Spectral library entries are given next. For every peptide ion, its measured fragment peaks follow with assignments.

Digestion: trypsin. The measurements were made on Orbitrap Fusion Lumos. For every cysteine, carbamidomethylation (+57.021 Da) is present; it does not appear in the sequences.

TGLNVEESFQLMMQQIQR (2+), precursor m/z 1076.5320
(159.0772, 14) "b2"
(159.0927, 21)
(170.9111, 13)
(170.9663, 15)
(171.1125, 20)
(175.1188, 63) "y1"
(182.7704, 11)
(183.1494, 27)
(185.1643, 13)
(201.1231, 29)
(209.1411, 22)
(211.1443, 29)
(213.1597, 17)
(227.1026, 26)
(228.1348, 26)
(233.1651, 19)
(235.1085, 16)
(242.1494, 19)
(260.1954, 18)
(261.1606, 27)
(277.1209, 16)
(278.1154, 18)
(311.0999, 16)
(318.1830, 26)
(338.1815, 17)
(374.1718, 18)
(386.2064, 17) "b4"
(414.2748, 16)
(453.2731, 21)
(485.2685, 25) "b5"
(502.1967, 15)
(527.6367, 20)
(576.2645, 17)
(633.3572, 46)
(652.2989, 16)
(783.8213, 15)
(803.4219, 32) "y6"
(934.4566, 34) "y7"
(999.4530, 21)
(1047.5431, 49) "y8"
(1085.6028, 23)
(1086.6266, 48)
(1087.6433, 19)
(1162.5286, 25)
(1175.5970, 47) "y9"
(1261.5679, 27)
(1322.6643, 45) "y10"
(1409.7025, 58) "y11"
(1538.7300, 63) "y12"
(1649.8181, 19)
(1667.7899, 100) "y13"
Chance of being right: 0.99

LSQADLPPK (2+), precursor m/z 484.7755
(101.0703, 24) "Imm-Q"
(102.0543, 12)
(110.0706, 19)
(115.0861, 7)
(120.0803, 32)
(129.0657, 7)
(129.1016, 88) "y1-H2O"
(130.0857, 21) "y1-NH3"
(136.0751, 46)
(143.1175, 9)
(145.0972, 7)
(147.1123, 41) "y1"
(155.0809, 9)
(155.1178, 8)
(159.1122, 68)
(166.0860, 11)
(171.0750, 6)
(173.0914, 11)
(173.1280, 34) "a2"
(175.1185, 32)
(183.1123, 9) "b2-H2O"
(183.1488, 9)
(185.0919, 8)
(185.1644, 10)
(187.1072, 28)
(197.1280, 9)
(201.1228, 24) "b2"
(215.1398, 6)
(216.0976, 7)
(226.1182, 16)
(226.1548, 10) "y2-H2O"
(240.1339, 8)
(244.1656, 24) "y2"
(251.1029, 9)
(258.1449, 15)
(261.6736, 8)
(275.1712, 10)
(275.6709, 15)
(288.2054, 6)
(294.1830, 7)
(341.2186, 100) "y3"
(375.7122, 19) "y7-H2O 2+"
(419.1729, 6)
(444.2562, 9)
(453.2816, 10)
(454.3020, 22) "y4"
(519.2382, 9)
(557.3444, 8)
(569.3314, 9) "y5"
(590.2827, 16)
(618.3303, 14)
(640.3674, 24) "y6"
(663.4193, 25)
(670.4294, 6)
(682.3300, 23)
(691.3300, 25)
(692.3504, 6)
(717.3972, 15)
(751.3998, 10) "y7-NH3"
(762.4889, 7)
(768.4043, 17)
(781.3926, 18)
(855.4588, 36) "y8"
(881.4524, 8)
Chance of being right: 0.99